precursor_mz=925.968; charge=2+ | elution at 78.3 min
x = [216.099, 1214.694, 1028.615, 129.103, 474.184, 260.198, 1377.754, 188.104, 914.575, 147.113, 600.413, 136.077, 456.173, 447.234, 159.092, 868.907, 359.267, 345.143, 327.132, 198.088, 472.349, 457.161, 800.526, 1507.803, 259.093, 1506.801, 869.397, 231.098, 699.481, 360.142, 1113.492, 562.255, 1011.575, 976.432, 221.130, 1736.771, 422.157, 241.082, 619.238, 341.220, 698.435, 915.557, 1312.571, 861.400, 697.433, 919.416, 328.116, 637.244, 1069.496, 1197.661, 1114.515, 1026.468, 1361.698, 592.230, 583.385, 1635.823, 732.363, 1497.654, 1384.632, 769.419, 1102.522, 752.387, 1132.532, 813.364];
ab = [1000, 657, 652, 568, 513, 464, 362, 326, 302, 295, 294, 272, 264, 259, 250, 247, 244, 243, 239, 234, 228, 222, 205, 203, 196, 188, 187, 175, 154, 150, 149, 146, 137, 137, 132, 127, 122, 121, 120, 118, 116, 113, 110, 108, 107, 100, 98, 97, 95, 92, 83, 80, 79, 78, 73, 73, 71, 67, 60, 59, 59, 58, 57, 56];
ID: NTEEYWNNTVQLVLK
Probability correct: 99%
Alternative assignments: none found
Formula: C83H127N21O27; Matched intensity: 77%; Backbone bonds with an ion: 13 of 14; From protein: Protein SEY1 homolog (SEY1, Q8ILT5); Taxon: Plasmodium falciparum; Measured neutral mass: 1849.921 Da
Ions assigned:
| m/z | ion |
|---|---|
| 129.103 | y1-H2O |
| 136.077 | Y immonium |
| 147.113 | y1 |
| 159.092 | W immonium |
| 188.104 | a2 |
| 198.088 | b2-H2O |
| 216.099 | b2 |
| 231.098 | internal-TE |
| 241.082 | internal-EE-H2O |
| 259.093 | internal-EE |
| 260.198 | y2 |
| 327.132 | b3-H2O |
| 328.116 | b3-NH3 |
| 341.220 | internal-VQL |
| 345.143 | b3 |
| 359.267 | y3 |
| 360.142 | internal-TEE |
| 422.157 | internal-EEY |
| 456.173 | b4-H2O |
| 457.161 | b4-NH3 |
| 472.349 | y4 |
| 474.184 | b4 |
| 583.385 | y5-NH3 |
| 600.413 | y5 |
| 619.238 | b5-H2O |
| 637.244 | b5 |
| 699.481 | y6 |
| 800.526 | y7 |
| 914.575 | y8 |
| 1011.575 | y9-NH3 |
| 1028.615 | y9 |
| 1197.661 | y10-NH3 |
| 1214.694 | y10 |
| 1377.754 | y11 |
| 1506.801 | y12 |
| 1507.803 | y12 iso1 |
| 1635.823 | y13 |

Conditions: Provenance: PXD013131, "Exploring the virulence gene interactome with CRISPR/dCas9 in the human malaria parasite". In terms of species, the sample is from Plasmodium falciparum 3D7. Sample conditions: strain: 3D7. enzyme=trypsin. The measurements used Q Exactive HF-X as the mass spectrometer and HCD for fragmentation.